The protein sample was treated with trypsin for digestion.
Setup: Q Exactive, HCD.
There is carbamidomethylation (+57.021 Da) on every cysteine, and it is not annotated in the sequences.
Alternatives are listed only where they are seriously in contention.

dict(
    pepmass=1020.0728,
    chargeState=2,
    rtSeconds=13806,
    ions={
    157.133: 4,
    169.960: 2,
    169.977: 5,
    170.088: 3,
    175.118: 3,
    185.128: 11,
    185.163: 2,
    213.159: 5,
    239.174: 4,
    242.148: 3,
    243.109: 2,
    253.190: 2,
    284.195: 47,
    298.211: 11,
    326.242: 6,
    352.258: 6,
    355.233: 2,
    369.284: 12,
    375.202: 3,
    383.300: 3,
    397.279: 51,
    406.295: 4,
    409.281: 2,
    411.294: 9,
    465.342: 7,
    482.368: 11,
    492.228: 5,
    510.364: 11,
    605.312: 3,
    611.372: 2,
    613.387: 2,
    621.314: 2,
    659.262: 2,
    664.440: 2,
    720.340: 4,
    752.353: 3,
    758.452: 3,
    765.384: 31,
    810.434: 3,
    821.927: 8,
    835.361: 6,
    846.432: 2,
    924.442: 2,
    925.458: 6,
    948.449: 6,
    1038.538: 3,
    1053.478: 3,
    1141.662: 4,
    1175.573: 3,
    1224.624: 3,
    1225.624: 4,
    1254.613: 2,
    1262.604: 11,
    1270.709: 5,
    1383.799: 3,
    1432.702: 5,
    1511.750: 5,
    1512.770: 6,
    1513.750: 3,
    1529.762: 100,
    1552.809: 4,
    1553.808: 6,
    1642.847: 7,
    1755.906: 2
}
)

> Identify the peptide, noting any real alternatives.
1. ALVLLPGLSNLIDDISEEK [highly likely]

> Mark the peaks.
492.23 [y4]; 605.31 [y5]; 720.34 [y6]; 835.36 [y7]; 948.45 [y8]; 1175.57 [y10]; 1262.60 [y11]; 1432.70 [y13]; 1529.76 [y14]; 765.38 [y14++]; 1642.85 [y15]; 821.93 [y15++]; 185.13 [b2]; 284.20 [b3]; 397.28 [b4]; 510.36 [b5]; 664.44 [b7]; 1511.75 [y14-H2O]; 157.13 [a2]; 369.28 [a4]; 482.37 [a5]; 185.16 [internal-LV-CO]; 213.16 [internal-LV]; 326.24 [internal-LVL]